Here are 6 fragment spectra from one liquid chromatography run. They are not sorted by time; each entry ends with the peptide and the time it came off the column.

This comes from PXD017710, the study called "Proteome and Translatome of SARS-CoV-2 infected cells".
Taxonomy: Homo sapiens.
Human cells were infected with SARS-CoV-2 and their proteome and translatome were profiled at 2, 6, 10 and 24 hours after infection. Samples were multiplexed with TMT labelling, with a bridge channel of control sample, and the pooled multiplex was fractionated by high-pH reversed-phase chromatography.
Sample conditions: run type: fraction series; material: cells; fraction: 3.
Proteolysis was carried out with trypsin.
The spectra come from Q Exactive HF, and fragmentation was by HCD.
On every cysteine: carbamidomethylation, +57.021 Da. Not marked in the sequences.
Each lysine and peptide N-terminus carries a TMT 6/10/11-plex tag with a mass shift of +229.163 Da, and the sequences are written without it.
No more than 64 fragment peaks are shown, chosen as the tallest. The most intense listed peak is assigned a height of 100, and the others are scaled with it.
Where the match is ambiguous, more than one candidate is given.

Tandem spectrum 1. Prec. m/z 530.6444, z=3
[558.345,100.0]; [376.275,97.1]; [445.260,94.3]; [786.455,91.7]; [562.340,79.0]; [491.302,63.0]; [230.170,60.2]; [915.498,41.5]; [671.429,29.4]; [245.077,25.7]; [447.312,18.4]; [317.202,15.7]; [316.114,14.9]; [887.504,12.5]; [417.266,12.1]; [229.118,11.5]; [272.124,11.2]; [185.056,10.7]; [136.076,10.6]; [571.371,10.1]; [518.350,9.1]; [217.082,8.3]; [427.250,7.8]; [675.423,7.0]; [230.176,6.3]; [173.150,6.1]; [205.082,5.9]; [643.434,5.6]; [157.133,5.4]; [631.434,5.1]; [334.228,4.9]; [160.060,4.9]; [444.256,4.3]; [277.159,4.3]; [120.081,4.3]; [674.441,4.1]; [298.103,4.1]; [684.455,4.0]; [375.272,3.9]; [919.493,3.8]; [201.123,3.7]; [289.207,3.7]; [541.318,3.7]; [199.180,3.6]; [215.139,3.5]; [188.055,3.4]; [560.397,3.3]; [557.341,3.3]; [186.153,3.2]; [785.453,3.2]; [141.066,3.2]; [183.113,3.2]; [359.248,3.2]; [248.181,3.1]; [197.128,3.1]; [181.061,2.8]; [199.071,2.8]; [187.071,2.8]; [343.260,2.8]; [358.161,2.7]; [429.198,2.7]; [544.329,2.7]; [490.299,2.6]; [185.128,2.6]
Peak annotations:
376.275 → y1
491.302 → y2
562.340 → y3
675.423 → y4
919.493 → y6
317.202 → b1
445.260 → b2
558.345 → b3
671.429 → b4
786.455 → b5
915.498 → b6
359.248 → y1-NH3
544.329 → y3-H2O
427.250 → b2-H2O
541.318 → b3-NH3
289.207 → a1
417.266 → a2
643.434 → a4
887.504 → a6
157.133 → LA-CO internal
185.128 → LA internal
187.071 → AD internal
201.123 → ID-CO internal
217.082 → DE-CO internal
229.118 → ID internal
245.077 → DE internal
358.161 → IDE internal
429.198 → DELA internal
230.170 → intact tag
Peptide call: SQLIDELADK (confidence 0.99)
RT (min): 94.1

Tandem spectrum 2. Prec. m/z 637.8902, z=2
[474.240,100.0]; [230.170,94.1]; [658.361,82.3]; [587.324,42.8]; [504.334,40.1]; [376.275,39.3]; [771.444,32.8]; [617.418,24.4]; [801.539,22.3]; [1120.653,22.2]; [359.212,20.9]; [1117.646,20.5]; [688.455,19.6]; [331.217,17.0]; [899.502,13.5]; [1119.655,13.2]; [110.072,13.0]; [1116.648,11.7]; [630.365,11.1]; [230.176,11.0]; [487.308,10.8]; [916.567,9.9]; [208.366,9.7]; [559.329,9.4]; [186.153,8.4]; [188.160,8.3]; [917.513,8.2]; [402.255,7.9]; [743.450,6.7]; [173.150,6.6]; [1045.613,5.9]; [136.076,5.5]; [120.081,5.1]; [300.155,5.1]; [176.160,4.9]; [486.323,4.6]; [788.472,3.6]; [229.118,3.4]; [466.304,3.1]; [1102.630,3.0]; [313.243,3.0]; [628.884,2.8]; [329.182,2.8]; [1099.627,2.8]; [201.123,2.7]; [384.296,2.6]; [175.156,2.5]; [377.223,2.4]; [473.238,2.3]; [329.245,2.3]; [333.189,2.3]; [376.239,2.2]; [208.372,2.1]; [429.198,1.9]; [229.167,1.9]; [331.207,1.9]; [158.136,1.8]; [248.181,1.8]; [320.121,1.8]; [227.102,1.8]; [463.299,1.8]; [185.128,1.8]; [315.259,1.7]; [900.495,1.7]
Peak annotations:
376.275 → y1
504.334 → y2
617.418 → y3
688.455 → y4
801.539 → y5
916.567 → y6
359.212 → b1
474.240 → b2
587.324 → b3
658.361 → b4
771.444 → b5
899.502 → b6
486.323 → y2-H2O
487.308 → y2-NH3
331.217 → a1
559.329 → a3
630.365 → a4
743.450 → a5
628.884 → p-H2O++
185.128 → LA internal
201.123 → DL-CO internal
229.118 → DL internal
300.155 → DLA internal
230.170 → intact tag
Peptide call: EDLAIQK (confidence 0.95); else EDIALQK (confidence 0.05)
The sequence fits with Ile and with Leu.
RT (min): 51.4

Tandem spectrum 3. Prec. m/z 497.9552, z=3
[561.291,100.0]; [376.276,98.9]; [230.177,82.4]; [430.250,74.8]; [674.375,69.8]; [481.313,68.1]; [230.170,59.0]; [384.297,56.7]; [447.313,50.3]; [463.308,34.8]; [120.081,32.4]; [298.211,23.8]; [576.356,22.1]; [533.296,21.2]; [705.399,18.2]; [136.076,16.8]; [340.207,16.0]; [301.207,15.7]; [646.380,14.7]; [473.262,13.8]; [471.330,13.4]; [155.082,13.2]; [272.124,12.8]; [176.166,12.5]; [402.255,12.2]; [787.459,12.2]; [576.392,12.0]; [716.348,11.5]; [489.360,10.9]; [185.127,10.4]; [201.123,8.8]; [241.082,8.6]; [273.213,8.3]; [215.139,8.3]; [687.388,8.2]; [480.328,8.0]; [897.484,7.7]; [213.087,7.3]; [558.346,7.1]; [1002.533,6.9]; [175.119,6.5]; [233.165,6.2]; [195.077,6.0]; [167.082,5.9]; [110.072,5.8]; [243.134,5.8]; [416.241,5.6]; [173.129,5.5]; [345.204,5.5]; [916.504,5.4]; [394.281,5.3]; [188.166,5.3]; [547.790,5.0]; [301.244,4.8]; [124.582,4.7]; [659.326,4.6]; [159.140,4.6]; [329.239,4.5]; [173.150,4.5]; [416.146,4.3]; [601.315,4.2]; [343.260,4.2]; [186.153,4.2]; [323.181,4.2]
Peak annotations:
376.276 → y1
447.313 → y2
576.356 → y3
705.399 → y4
301.207 → b1
430.250 → b2
561.291 → b3
674.375 → b4
787.459 → b5
916.504 → b6
558.346 → y3-H2O
687.388 → y4-H2O
273.213 → a1
402.255 → a2
533.296 → a3
646.380 → a4
215.139 → LE-CO internal
243.134 → LE internal
230.170 → intact tag
Peptide call: AEMLLEEAK (confidence 0.99)
RT (min): 84.3

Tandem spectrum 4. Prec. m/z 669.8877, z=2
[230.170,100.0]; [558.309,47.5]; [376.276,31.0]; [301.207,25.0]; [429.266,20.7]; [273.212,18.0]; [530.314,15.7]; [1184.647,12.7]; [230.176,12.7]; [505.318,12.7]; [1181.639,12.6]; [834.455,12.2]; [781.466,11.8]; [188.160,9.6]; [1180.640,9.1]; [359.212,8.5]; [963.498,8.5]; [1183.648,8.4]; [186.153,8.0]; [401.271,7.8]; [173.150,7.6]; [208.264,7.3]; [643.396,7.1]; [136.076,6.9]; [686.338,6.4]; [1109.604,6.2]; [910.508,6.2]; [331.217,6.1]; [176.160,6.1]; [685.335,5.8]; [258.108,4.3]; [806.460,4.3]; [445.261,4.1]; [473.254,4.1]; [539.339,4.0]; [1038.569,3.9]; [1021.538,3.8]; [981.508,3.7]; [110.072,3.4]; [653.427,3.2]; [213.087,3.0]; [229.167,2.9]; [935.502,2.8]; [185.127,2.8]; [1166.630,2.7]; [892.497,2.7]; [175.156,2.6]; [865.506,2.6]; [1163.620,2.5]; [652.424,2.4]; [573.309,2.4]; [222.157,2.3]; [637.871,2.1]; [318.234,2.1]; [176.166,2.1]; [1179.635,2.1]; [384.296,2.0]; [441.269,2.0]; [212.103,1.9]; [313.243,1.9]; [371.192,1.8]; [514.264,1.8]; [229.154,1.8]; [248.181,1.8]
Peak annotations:
376.276 → y1
505.318 → y2
781.466 → y4
910.508 → y5
1038.569 → y6
301.207 → b1
429.266 → b2
558.309 → b3
834.455 → b5
963.498 → b6
892.497 → y5-H2O
1021.538 → y6-NH3
273.212 → a1
401.271 → a2
530.314 → a3
806.460 → a5
935.502 → a6
258.108 → QE internal
371.192 → QEI internal
136.076 → imm(Y)
230.170 → intact tag
Peptide call: AQEIYEK (confidence 0.98)
RT (min): 39.8

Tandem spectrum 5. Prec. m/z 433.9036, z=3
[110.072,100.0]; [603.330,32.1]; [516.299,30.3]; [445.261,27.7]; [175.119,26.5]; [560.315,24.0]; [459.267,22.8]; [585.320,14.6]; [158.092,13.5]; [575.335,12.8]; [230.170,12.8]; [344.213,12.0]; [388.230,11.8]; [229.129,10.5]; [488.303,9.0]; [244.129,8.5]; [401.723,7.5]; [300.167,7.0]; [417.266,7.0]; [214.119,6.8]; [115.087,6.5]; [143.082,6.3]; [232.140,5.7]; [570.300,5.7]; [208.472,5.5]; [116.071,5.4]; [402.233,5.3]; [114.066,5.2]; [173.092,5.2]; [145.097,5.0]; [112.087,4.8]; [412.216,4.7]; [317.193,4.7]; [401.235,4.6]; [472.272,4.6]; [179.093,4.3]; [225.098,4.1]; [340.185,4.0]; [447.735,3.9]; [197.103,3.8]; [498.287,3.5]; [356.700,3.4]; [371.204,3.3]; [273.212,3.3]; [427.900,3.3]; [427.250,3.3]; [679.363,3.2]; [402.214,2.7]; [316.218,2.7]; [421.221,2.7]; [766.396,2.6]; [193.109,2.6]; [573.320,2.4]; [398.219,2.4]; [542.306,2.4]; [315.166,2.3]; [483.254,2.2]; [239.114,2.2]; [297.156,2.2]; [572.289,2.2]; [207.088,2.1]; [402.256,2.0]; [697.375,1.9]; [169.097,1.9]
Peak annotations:
175.119 → y1
317.193 → y3
388.230 → y4
459.267 → y5
560.315 → y6
697.375 → y7
344.213 → b1
445.261 → b2
516.299 → b3
603.330 → b4
421.221 → b6++
158.092 → y1-NH3
229.129 → y2-NH3
300.167 → y3-NH3
371.204 → y4-NH3
542.306 → y6-H2O
679.363 → y7-H2O
340.185 → y7-H2O++
766.396 → y8-H2O
427.250 → b2-H2O
498.287 → b3-H2O
585.320 → b4-H2O
412.216 → b6-H2O++
447.735 → b7-H2O++
483.254 → b8-H2O++
316.218 → a1
417.266 → a2
488.303 → a3
575.335 → a4
427.900 → p-H2O+++
115.087 → AA-CO internal
143.082 → AA internal
145.097 → TA-CO internal
173.092 → TA internal
197.103 → SH-CO internal
207.088 → SH-H2O internal
214.119 → AAA internal
225.098 → SH internal
239.114 → HT internal
244.129 → TAA internal
315.166 → TAAA internal
110.072 → imm(H)
112.087 → imm(R-NH3)
230.170 → intact tag
Peptide call: NTASHTAAAAR (confidence 0.99)
RT (min): 7.7

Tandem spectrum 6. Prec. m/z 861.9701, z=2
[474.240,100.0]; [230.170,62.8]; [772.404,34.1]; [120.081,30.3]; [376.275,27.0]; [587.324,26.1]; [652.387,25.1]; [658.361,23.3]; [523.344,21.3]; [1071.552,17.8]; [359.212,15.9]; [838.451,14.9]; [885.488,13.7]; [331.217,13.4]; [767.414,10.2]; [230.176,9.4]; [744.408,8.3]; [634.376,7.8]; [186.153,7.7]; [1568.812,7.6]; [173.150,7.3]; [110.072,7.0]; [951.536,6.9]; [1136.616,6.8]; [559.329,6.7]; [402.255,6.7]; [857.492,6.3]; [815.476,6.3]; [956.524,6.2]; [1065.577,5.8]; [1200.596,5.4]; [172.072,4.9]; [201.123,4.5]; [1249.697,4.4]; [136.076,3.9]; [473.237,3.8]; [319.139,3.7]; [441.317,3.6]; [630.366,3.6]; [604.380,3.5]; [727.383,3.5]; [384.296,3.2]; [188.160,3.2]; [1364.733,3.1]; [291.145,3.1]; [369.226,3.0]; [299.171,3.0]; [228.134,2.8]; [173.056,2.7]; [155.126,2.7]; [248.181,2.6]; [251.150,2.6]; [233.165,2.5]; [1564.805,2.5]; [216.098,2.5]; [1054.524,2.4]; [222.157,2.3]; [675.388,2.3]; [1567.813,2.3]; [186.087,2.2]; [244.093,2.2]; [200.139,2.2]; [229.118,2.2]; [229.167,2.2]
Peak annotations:
376.275 → y1
523.344 → y2
652.387 → y3
767.414 → y4
838.451 → y5
951.536 → y6
1065.577 → y7
1136.616 → y8
1249.697 → y9
1364.733 → y10
359.212 → b1
474.240 → b2
587.324 → b3
658.361 → b4
772.404 → b5
885.488 → b6
956.524 → b7
1071.552 → b8
1200.596 → b9
634.376 → y3-H2O
1054.524 → b8-NH3
331.217 → a1
559.329 → a3
630.366 → a4
744.408 → a5
857.492 → a6
186.087 → AN internal
200.139 → NL-CO internal
201.123 → DI-CO internal
228.134 → NL internal
229.118 → DI internal
299.171 → IAN internal
120.081 → imm(F)
230.170 → intact tag
Peptide call: EDIANLADEFK (confidence 0.99)
RT (min): 106.3